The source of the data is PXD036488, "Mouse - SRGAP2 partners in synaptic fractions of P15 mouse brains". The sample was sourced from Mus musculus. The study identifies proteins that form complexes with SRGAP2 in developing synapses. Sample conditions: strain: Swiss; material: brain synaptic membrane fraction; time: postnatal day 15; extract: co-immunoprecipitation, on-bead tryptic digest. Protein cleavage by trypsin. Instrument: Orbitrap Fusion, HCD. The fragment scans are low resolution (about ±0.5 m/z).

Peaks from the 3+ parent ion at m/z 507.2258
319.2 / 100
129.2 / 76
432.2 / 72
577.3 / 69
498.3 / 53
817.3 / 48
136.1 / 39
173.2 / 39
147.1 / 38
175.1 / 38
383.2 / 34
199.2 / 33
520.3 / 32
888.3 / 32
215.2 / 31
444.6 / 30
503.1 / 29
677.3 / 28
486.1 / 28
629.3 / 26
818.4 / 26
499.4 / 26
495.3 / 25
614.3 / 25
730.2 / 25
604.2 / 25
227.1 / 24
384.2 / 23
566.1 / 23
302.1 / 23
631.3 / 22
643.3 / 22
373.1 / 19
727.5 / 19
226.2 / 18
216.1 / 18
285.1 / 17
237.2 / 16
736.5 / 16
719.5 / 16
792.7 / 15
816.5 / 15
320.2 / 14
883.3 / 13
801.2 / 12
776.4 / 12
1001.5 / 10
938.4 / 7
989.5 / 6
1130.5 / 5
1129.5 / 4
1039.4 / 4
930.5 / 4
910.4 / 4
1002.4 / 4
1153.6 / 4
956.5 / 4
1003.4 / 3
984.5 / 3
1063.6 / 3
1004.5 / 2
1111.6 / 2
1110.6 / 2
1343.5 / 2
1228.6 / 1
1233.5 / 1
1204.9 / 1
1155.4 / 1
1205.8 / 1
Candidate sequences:
- QEEGSTSQEGGGTPR | 0.70
- anything else | 0.30
Fragment ions: 175.1 y1; 373.1 y3; 444.6 y9++; 495.3 y10++; 604.2 a6; 614.3 b6-H2O; 719.5 b7; 801.2 y8; 888.3 y9; 989.5 y10; 1129.5 b12-H2O; 1130.5 b12-NH3